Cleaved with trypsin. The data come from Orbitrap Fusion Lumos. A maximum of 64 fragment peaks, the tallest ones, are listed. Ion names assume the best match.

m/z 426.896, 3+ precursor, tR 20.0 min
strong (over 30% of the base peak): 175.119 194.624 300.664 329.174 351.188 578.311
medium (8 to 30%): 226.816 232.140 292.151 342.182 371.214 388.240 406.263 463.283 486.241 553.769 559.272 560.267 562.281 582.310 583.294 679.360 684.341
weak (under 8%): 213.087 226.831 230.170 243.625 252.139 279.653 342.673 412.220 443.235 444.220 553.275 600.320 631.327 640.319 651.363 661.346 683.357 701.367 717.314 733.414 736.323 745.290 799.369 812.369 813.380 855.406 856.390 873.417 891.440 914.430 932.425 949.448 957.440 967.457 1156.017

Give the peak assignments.
y1 175.12, y3 388.24, y3++ 194.62, y4++ 252.14, y5 600.32, y5++ 300.66, y6 701.37, y6++ 351.19, y8 873.42, b1 406.26, b2 463.28, b3 578.31, b4 679.36, b6 891.44, y3-NH3 371.21, y4-NH3 486.24, y4-NH3++ 243.63, y5-H2O 582.31, y5-NH3 583.29, y5-NH3++ 292.15, y6-H2O 683.36, y6-NH3 684.34, y6-H2O++ 342.18, y6-NH3++ 342.67, y7-NH3 799.37, y8-H2O 855.41, y8-NH3 856.39, b4-H2O 661.35, a4 651.36, int PD 213.09

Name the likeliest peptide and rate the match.
[TMTpro]-TGN[Deamidated]TPDGRR
Assignment confidence: 99%

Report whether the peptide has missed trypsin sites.
The peptide has 1, after R8.

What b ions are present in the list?
b1, b2, b3, b4 and b6.

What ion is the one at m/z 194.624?
For m/z 194.624, the assignment is y3++: the last 3 residues (GRR), charge 2+.